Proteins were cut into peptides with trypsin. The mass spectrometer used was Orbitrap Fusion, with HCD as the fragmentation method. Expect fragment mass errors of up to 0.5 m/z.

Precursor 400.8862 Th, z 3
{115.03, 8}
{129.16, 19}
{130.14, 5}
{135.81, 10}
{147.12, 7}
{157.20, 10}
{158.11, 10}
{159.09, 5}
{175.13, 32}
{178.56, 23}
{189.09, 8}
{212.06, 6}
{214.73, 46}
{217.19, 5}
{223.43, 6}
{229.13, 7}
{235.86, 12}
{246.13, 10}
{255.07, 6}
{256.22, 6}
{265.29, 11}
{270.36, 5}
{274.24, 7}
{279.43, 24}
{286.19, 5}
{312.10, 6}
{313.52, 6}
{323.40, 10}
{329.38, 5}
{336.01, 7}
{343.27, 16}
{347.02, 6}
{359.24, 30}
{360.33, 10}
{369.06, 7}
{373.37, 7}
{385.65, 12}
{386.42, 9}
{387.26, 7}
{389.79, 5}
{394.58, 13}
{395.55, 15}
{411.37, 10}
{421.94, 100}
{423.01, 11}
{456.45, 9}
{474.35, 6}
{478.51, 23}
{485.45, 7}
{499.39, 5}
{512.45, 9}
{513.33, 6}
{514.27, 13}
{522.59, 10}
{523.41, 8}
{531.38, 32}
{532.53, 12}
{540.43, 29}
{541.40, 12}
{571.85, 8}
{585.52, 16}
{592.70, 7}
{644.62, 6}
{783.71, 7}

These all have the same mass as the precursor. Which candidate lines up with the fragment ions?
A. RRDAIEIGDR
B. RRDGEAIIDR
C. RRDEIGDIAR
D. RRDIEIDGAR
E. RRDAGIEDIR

Candidate C: RRDEIGDIAR. The number of matched b and y ions is 10 for A, 10 for B, 16 for C, 13 for D and 10 for E.

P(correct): 0.99
Fragment matches:
- 129.16: a1
- 157.20: b2 2+ or y1-H2O
- 175.13: y1
- 214.73: b3 2+
- 246.13: y2
- 279.43: b4 2+
- 359.24: y3
- 360.33: y3 13C
- 421.94: b7 2+
- 474.35: y4
- 478.51: b8 2+
- 531.38: y5
- 532.53: y5 13C